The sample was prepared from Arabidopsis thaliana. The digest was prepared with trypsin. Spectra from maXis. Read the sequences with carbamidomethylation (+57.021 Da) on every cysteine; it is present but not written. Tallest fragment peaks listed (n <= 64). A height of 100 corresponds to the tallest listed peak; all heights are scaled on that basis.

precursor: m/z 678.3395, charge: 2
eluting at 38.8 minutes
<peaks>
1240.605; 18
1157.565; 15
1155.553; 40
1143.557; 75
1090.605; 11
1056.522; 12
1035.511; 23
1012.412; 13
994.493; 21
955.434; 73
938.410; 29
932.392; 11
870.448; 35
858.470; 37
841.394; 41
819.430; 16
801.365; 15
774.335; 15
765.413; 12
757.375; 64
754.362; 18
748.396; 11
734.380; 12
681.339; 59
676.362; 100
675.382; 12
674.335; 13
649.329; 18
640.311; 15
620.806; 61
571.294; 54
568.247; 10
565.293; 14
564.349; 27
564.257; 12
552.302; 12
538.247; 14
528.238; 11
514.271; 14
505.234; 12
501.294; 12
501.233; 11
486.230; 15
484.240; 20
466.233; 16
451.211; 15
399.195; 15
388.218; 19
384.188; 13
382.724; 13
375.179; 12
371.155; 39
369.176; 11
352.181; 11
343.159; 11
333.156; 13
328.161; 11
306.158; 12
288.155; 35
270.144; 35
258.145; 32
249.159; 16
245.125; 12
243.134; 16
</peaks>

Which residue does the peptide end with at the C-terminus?
That is lysine (K).

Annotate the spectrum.
mz,ion
258.145,y2-H2O
270.144,b3-H2O
288.155,b3
552.302,y4
754.362,y6
841.394,y7
938.410,y8-NH3
955.434,y8
1155.553,y10

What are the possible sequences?
SLSLNSSDYIEK
Assignment confidence: 99%
Other possibilities: none
Probably co-isolated: IPSGELWGGNPAR [z=2] - b5 484.240, y5 514.271, y6 571.294, y7 757.375, y10 1056.522, y11 1143.557, y12 1240.605